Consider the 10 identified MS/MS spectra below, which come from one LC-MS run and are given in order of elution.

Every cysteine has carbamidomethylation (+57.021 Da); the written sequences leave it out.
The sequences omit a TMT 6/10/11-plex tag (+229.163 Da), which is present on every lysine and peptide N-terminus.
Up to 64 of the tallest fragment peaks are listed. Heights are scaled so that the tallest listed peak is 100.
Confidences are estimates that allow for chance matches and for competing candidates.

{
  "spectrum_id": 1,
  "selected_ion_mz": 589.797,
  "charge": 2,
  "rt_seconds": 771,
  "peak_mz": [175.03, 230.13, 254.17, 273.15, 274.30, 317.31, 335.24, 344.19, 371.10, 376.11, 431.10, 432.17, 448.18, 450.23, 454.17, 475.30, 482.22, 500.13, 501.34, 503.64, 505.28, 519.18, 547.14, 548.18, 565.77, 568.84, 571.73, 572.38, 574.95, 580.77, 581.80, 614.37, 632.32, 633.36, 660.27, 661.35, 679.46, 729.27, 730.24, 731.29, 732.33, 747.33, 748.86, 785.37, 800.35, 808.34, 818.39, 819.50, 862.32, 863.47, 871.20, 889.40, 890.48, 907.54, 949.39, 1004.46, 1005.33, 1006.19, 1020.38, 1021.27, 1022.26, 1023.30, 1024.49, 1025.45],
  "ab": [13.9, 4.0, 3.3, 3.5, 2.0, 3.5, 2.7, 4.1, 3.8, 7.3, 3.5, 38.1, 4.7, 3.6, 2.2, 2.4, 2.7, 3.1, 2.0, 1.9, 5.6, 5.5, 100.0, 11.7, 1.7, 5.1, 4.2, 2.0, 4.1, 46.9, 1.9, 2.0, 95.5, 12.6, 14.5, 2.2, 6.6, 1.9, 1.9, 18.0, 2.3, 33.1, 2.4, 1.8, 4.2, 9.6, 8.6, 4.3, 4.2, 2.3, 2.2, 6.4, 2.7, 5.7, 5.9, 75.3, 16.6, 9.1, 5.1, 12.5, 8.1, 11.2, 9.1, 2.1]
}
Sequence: SDDIASADR
Estimated probability: 0.99
Also possible: -
Mods: only the fixed ones
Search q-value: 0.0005
Taxon: Mus musculus
Neutral mass: 1177.579 Da
Assignments:
y1	175.03
y2-NH3	273.15
y3-NH3	344.19
y4-NH3	431.10
b2	432.17
y4	448.18
b3	547.14
b3 M+1	548.18
p-H2O++	580.77
y6-H2O	614.37
y6	632.32
y6 M+1	633.36
b4	660.27
b4 M+1	661.35
y7-H2O	729.27
y7-NH3	730.24
b5	731.29
b5 M+1	732.33
y7	747.33
b6-H2O	800.35
b6	818.39
b6 M+1	819.50
y8	862.32
y8 M+1	863.47
b7	889.40
b7 M+1	890.48
b8	1004.46
b8 M+1	1005.33

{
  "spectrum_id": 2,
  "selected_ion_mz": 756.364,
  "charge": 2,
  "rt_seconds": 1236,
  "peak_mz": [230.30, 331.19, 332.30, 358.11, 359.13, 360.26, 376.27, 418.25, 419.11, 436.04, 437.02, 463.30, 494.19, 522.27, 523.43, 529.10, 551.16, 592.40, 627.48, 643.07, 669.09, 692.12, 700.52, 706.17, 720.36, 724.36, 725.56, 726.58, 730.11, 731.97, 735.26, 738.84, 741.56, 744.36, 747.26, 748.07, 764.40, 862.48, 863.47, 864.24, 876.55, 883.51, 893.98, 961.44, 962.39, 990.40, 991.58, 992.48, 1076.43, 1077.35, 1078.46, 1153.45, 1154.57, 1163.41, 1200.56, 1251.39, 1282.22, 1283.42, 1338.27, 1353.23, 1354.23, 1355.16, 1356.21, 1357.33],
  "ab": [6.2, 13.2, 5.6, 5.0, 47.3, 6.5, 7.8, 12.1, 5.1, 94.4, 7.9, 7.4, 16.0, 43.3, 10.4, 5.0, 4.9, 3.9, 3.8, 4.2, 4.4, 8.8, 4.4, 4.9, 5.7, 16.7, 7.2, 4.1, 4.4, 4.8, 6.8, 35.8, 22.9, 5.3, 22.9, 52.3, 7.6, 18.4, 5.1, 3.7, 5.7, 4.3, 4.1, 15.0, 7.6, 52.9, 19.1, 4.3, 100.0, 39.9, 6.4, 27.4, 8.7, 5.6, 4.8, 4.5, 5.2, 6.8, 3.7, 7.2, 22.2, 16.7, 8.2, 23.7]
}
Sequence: EYPENVDSSSR
Estimated probability: 0.99
Also possible: -
Mods: only the fixed ones
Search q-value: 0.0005
Taxon: Mus musculus
Neutral mass: 1510.713 Da
Assignments:
a1	331.19
b1	359.13
b1 M+1	360.26
y4	436.04
y4 M+1	437.02
a2	494.19
b2	522.27
b2 M+1	523.43
y5	551.16
a4	720.36
y7	764.40
b5	862.48
b5 M+1	863.47
b6	961.44
b6 M+1	962.39
y9	990.40
y9 M+1	991.58
b7	1076.43
b7 M+1	1077.35
y10	1153.45
y10 M+1	1154.57
b8	1163.41

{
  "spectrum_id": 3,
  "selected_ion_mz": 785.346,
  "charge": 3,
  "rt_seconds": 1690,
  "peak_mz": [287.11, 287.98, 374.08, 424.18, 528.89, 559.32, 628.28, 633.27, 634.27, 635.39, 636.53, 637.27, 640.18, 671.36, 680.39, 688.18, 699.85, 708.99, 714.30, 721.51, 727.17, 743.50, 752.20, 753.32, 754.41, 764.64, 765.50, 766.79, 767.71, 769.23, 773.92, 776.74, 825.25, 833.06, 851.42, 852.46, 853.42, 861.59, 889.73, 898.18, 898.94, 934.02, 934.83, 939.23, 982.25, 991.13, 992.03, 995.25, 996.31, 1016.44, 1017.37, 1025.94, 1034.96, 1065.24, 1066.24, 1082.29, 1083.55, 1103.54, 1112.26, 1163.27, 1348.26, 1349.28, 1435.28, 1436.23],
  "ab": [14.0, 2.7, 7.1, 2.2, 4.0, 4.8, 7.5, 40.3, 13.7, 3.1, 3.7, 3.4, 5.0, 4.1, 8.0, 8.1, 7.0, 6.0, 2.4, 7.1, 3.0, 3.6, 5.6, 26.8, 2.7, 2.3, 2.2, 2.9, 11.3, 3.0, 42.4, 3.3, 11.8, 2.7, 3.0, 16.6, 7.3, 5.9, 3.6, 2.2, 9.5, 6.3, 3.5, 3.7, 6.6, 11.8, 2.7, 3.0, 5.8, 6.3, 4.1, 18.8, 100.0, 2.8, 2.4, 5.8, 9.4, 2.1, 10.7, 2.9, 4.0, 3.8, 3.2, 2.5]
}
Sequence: TSSQPGPGDSESGSYEANSPGN
Estimated probability: 0.90
Also possible: -
Mods: only the fixed ones
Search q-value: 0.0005
Neutral mass: 2353.016 Da
Assignments:
y3	287.11
y4	374.08
y6	559.32
b4	633.27
b4 M+1	634.27
b12++	680.39
y7	688.18
b13++	708.99
b15-H2O++ or b15-NH3++	825.25
y8	851.42
y18-H2O++	852.46
b17++	934.02
b18++	991.13
y10	995.25
b19-H2O++ or b19-NH3++	1025.94
y11	1082.29

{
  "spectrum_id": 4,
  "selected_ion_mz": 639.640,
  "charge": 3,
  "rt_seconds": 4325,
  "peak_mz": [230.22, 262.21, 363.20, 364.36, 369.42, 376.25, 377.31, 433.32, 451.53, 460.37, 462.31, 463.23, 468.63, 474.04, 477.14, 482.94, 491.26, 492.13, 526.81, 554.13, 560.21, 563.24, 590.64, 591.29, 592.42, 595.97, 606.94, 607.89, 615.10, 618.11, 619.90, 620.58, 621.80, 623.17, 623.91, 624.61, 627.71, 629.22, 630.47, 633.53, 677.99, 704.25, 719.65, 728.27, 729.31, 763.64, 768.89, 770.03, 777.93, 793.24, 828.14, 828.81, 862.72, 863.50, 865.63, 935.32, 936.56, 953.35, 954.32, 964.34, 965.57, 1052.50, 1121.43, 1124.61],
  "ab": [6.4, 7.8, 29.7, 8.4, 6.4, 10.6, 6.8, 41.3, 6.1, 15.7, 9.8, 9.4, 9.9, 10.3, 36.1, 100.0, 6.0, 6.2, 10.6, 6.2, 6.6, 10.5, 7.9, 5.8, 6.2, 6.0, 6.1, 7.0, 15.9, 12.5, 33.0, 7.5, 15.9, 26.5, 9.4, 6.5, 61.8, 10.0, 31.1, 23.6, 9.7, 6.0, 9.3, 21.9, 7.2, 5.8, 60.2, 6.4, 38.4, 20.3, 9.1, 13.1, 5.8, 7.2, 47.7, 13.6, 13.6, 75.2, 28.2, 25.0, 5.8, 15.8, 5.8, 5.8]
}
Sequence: VYMNQVCDDTVTSR
Estimated probability: 0.99
Also possible: -
Mods: only the fixed ones
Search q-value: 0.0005
Taxon: Mus musculus
Neutral mass: 1915.898 Da
Assignments:
y2	262.21
y3	363.20
y3 M+1	364.36
b5++	433.32
y4	462.31
y8++	477.14
b6++	482.94
b2	492.13
y9++	526.81
y5	563.24
y10++	590.64
b8++	619.90
b3	623.17
b9++	677.99
y12-H2O++	704.25
b10++	728.27
b11-H2O++	768.89
b11++	777.93
y7	793.24
b12++	828.81
b5	865.63
y8	953.35
y8 M+1	954.32
b6	964.34
y9	1052.50
b7	1124.61

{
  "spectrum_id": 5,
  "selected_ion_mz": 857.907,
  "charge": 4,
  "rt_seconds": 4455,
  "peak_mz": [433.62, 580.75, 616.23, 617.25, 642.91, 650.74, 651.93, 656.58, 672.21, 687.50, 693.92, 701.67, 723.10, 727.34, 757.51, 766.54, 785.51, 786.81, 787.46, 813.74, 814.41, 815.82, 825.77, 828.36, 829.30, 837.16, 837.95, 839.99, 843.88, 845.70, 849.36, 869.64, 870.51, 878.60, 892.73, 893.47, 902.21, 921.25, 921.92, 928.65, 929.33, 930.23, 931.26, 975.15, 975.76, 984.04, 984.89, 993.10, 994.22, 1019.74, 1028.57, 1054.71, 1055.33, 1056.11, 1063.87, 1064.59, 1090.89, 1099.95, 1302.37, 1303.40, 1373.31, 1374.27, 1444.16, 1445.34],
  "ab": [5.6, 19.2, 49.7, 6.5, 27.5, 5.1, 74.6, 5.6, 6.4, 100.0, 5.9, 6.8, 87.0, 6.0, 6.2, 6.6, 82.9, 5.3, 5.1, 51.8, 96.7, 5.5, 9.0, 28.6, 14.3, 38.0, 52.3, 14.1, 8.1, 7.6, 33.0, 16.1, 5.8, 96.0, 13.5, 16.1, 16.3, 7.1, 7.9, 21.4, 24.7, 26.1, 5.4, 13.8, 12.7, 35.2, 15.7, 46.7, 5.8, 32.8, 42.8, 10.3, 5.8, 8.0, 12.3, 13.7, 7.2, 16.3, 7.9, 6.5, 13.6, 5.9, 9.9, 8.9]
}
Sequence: QSQVTEEEAAAAQTEGPSTPSSFPAQEEHR
Estimated probability: 0.90
Also possible: -
Mods: only the fixed ones
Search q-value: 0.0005
Taxon: Mus musculus
Neutral mass: 3427.599 Da
Assignments:
y7++	433.62
y11++	642.91
b10++	651.93
b4	672.21
b11++	687.50
b12++	723.10
y14++	785.51
y15++	813.74
y16-H2O++	869.64
y16++	878.60
b15++	902.21
y17++	929.33
y18++	993.10
y19++	1028.57
y20++ or b19-H2O++	1063.87
y21++	1099.95

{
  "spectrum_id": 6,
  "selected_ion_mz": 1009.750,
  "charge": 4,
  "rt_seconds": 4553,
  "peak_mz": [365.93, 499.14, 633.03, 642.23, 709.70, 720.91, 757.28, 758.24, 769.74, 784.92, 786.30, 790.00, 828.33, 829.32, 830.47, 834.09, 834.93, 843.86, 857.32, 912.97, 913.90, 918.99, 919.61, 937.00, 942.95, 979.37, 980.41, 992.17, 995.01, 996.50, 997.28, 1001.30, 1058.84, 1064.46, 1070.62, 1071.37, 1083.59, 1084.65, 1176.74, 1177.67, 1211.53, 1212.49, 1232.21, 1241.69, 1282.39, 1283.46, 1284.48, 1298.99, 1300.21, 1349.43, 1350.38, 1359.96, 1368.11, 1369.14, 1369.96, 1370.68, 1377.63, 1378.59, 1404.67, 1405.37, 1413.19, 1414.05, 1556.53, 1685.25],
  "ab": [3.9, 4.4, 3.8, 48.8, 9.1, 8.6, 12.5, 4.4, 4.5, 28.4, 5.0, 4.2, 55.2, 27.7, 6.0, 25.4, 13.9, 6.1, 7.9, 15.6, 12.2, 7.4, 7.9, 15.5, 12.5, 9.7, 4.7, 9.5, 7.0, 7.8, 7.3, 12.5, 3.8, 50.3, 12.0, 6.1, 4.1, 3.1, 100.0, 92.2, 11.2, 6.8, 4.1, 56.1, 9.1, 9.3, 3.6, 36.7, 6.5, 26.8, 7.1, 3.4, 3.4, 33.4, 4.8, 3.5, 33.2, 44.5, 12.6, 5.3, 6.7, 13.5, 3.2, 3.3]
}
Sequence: APETEAPASQAGTDEPEPEGTAVQVQENQDTRPK
Estimated probability: 0.90
Also possible: -
Mods: only the fixed ones
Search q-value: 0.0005
Taxon: Mus musculus
Neutral mass: 4034.971 Da
Assignments:
y4++	365.93
a3	499.14
y17+++	709.70
b13++	720.91
b5	757.28
b5 M+1	758.24
y19+++	784.92
y11++	786.30
b6	828.33
b6 M+1	829.32
y23-H2O+++ or y14-H2O++	912.97
y23+++	918.99
b8	996.50
y7-NH3 or y28+++	1070.62
b9	1083.59
b9 M+1	1084.65
y19++	1176.74
b10	1211.53
b10 M+1	1212.49
y20-H2O++	1232.21
b11	1282.39
y21++	1298.99
y22++	1349.43
y23++	1377.63
y24-NH3++ or y24-H2O++	1404.67
y24++	1413.19
y27++	1556.53

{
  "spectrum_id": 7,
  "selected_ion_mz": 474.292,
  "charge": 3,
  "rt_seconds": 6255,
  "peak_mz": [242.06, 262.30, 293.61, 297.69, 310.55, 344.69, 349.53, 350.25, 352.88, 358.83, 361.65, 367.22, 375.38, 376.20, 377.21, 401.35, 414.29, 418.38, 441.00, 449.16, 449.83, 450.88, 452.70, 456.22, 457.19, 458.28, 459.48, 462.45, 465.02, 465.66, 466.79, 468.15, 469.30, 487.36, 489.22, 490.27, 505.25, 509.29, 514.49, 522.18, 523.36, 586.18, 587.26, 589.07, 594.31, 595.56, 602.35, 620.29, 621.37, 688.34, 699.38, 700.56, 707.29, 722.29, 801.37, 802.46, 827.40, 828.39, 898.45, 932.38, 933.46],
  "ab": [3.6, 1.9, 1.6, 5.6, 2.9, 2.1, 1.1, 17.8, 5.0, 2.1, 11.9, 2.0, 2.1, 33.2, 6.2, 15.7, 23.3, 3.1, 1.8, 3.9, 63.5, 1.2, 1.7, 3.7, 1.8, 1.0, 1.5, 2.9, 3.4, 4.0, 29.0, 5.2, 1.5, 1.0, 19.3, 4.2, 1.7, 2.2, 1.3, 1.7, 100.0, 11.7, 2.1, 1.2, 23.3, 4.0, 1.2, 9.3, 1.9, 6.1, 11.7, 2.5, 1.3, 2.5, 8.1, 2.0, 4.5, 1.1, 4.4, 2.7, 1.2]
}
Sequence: QEVLQAFK
Estimated probability: 0.98
Also possible: -
Mods: only the fixed ones
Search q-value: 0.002
Neutral mass: 1419.854 Da
Assignments:
y3++	297.69
b4++	350.25
y4++	361.65
y1	376.20
y1 M+1	377.21
b5++	414.29
y5++	418.38
b6++	449.83
y2 or b7++	523.36
b3	586.18
b3 M+1	587.26
y3	594.31
b4	699.38
b4 M+1	700.56
y4	722.29
b5	827.40
b5 M+1	828.39
b6	898.45

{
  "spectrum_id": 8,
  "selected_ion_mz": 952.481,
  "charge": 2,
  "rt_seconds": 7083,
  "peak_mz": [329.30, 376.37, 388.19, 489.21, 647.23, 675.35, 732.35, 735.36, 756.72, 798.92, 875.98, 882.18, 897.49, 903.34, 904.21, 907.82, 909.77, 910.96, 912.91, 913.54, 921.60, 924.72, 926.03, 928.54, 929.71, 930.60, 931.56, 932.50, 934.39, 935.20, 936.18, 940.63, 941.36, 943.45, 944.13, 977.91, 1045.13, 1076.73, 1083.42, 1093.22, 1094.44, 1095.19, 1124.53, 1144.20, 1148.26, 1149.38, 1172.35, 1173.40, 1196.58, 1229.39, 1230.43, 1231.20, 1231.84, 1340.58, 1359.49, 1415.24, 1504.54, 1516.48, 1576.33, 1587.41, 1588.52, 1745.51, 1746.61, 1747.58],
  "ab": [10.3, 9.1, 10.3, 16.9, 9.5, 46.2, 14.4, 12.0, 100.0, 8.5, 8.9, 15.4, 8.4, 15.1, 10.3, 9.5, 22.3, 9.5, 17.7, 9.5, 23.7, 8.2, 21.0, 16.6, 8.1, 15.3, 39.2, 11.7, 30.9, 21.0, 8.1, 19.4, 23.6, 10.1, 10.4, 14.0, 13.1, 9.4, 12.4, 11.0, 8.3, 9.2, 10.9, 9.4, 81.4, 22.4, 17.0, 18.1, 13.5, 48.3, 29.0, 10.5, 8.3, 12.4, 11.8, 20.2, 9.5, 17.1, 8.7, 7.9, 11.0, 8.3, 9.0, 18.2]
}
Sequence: SATGEGPFGDVAWAGPR
Estimated probability: 0.99
Also possible: -
Mods: only the fixed ones
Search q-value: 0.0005
Neutral mass: 1902.947 Da
Assignments:
b2	388.19
b3	489.21
a5	647.23
b5	675.35
b6	732.35
p-H2O++	943.45
b10	1148.26
b10 M+1	1149.38
y11	1172.35
y12	1229.39
y12 M+1	1230.43
y14	1415.24
b13	1504.54
y15	1516.48
y16	1587.41

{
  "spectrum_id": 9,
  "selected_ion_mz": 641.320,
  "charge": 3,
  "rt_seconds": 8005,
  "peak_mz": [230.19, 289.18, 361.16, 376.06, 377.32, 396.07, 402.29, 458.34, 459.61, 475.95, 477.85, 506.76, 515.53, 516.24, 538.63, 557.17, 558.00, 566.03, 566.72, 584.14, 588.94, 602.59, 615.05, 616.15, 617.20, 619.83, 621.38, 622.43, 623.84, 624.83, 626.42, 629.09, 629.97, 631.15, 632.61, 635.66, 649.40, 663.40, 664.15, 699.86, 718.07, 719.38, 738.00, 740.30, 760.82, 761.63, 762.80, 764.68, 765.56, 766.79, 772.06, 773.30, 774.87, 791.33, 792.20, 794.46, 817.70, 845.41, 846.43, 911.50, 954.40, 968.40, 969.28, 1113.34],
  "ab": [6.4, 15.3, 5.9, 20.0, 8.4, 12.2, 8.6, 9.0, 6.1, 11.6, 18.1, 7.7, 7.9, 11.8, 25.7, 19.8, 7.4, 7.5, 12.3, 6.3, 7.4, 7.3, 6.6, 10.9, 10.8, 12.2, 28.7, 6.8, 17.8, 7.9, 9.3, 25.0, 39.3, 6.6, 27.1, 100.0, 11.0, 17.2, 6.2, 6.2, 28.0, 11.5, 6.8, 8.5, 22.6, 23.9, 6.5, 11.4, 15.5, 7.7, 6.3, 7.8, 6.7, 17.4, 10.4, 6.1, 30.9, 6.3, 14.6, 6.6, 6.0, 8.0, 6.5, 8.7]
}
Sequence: GTSNMAYGTFNFLGGR
Estimated probability: 0.90
Also possible: -
Mods: only the fixed ones
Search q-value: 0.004
Taxon: Mus musculus
Neutral mass: 1920.938 Da
Assignments:
y3	289.18
y4	402.29
y9-H2O++	475.95
b9++ or y10-H2O++	557.17
y10++	566.72
b10-H2O++	621.38
b10++	629.97
p-H2O+++	635.66
y6	663.40
b12++	760.82
b6-H2O	773.30
b6	791.33
b6 M+1	792.20
b13++	817.70
y8	911.50
b7	954.40
y9	968.40

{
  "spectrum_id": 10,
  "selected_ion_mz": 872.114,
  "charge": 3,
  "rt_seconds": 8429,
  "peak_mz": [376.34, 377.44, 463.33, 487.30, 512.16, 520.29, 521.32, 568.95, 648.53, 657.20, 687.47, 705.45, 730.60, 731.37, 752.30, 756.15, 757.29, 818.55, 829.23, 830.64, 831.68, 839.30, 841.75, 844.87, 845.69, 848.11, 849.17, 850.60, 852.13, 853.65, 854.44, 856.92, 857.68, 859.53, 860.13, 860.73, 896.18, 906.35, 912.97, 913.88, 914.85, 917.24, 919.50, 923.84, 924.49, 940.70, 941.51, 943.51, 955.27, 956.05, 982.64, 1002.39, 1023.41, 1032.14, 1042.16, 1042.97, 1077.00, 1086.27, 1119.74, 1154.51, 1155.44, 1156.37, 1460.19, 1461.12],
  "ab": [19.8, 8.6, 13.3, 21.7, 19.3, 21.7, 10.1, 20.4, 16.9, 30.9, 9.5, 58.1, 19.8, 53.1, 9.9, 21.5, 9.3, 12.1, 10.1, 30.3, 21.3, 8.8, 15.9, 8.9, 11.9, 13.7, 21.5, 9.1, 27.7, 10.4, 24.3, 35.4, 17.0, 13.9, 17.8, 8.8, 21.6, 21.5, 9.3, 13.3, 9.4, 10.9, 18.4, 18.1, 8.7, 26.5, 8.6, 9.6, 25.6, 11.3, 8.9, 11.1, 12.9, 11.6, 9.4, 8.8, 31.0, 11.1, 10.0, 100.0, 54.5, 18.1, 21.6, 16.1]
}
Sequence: AWPPAGMTIPEEDADVGQGSK
Estimated probability: 0.99
Also possible: -
Mods: only the fixed ones
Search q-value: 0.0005
Neutral mass: 2613.320 Da
Assignments:
y1	376.34
y2	463.33
b2	487.30
y3	520.29
y3 M+1	521.32
y4	648.53
y5	705.45
y7	919.50
b19++	1077.00
b9	1154.51
b9 M+1	1155.44

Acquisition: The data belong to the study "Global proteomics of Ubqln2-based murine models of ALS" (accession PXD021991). Organisms in this study: Homo sapiens and Mus musculus. Sample conditions: material: hippocampus; tmt channels: Ubqln2 knockout and wild type littermates mixed; method: TMT10-plex SPS-MS3, Orbitrap Fusion; fraction: 4. Protein cleavage by trypsin. MS2 fragmentation method: CID. MS2 resolution: low (0.5 m/z tolerance).